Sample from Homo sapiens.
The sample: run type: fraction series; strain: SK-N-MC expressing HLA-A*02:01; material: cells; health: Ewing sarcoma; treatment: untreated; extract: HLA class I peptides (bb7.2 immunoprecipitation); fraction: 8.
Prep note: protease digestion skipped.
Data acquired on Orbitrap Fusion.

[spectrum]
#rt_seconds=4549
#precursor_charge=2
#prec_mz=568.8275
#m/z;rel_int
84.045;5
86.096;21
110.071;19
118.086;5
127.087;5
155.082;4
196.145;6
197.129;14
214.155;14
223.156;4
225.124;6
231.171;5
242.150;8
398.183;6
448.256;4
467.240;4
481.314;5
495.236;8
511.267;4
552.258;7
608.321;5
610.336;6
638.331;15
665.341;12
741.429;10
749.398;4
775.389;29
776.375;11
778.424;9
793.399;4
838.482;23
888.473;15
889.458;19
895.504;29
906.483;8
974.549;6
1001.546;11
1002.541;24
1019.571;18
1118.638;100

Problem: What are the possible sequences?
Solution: QLGPPYHILV - 99%

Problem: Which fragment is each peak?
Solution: 118.086 (y1), 231.171 (y2), 481.314 (y4), 741.429 (y6), 838.482 (y7), 895.504 (y8), 448.256 (y8++), 242.150 (b2), 793.399 (b7), 906.483 (b8), 1019.571 (b9), 225.124 (b2-NH3), 638.331 (b6-H2O), 775.389 (b7-H2O), 776.375 (b7-NH3), 888.473 (b8-H2O), 889.458 (b8-NH3), 1002.541 (b9-NH3), 214.155 (a2), 127.087 (int GP-CO), 155.082 (int GP), 398.183 (int PYH), 495.236 (int PPYH), 511.267 (int PYHI), 608.321 (int PPYHI), 84.045 (immonium Q-NH3), 86.096 (immonium L/I), 110.071 (immonium H)